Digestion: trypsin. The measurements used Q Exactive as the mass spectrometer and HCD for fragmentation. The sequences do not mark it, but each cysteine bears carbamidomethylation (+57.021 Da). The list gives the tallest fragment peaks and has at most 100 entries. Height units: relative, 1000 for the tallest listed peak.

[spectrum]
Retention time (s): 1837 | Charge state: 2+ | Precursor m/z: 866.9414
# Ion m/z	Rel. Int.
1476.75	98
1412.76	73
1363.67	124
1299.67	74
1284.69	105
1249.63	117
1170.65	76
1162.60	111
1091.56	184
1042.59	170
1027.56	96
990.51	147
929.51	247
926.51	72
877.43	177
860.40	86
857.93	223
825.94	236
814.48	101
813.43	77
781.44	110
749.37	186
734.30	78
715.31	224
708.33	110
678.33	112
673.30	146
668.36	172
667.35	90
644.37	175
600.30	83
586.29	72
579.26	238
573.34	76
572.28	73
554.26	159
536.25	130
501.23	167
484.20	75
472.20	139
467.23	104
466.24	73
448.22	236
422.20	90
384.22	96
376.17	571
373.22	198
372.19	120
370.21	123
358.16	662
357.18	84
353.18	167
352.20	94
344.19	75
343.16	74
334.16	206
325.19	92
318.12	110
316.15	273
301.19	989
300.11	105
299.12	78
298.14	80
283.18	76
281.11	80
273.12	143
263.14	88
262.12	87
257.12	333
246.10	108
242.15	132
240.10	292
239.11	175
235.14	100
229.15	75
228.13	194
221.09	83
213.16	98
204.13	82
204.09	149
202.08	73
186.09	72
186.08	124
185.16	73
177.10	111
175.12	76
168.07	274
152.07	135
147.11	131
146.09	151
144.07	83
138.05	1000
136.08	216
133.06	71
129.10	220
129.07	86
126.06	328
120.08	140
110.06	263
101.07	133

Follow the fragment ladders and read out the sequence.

Precursor m/z = 866.9414, charge = 2+, neutral mass = 1731.868 Da.

y series, C-terminal end first, starting from the mass of water plus a proton (19.018):
y1 147.11: +128.09 = K
y2 204.13: +57.02 = G
y3 301.19: +97.06 = P
y4 448.22: +147.03 = M(+15.99)
y5 579.26: +131.04 = M
y6 678.33: +99.07 = V
y7 749.37: +71.04 = A
y8 877.43: +128.06 = Q
y9 990.51: +113.08 = L/I
y10 1091.56: +101.05 = T
y11 1162.60: +71.04 = A
y12 1249.63: +87.03 = S
y13 1363.67: +114.04 = N
y14 1476.75: +113.08 = L/I
Delta (MH+ - last y): 256.13 = perhaps Q + Q

b ions: N-terminus first, starting mass one proton (1.007):
b2 257.12: +256.11 = perhaps Q + Q
b3 370.21: +113.09 = L/I

Putting the steps together: [gap 256.11]LNSATLQAVMM[Oxidation]PGK. This is not a full sequence. L stands for leucine or isoleucine, which have the same mass.

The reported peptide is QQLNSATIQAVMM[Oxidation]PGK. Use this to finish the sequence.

- QQ: calculated 256.117, observed 256.11
Peptide mass: 1731.865 Da (calculated).

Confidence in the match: fairly confident
Labelled peaks: 147.11: y1, 204.13: y2, 301.19: y3, 448.22: y4, 579.26: y5, 678.33: y6, 749.37: y7, 877.43: y8, 990.51: y9, 1091.56: y10, 1162.60: y11, 1249.63: y12, 1363.67: y13, 1476.75: y14, 257.12: b2, 370.21: b3, 129.10: y1-H2O, 283.18: y3-H2O, 384.22: y4-CH4SO, 813.43: y8-CH4SO, 860.40: y8-NH3, 926.51: y9-CH4SO, 1027.56: y10-CH4SO, 1299.67: y13-CH4SO, 1412.76: y14-CH4SO, 239.11: b2-H2O, 240.10: b2-NH3, 352.20: b3-H2O, 353.18: b3-NH3, 466.24: b4-H2O, 467.23: b4-NH3, 554.26: b5-NH3, 101.07: a1, 857.93: precursor-H2O++, 273.12: internal NSA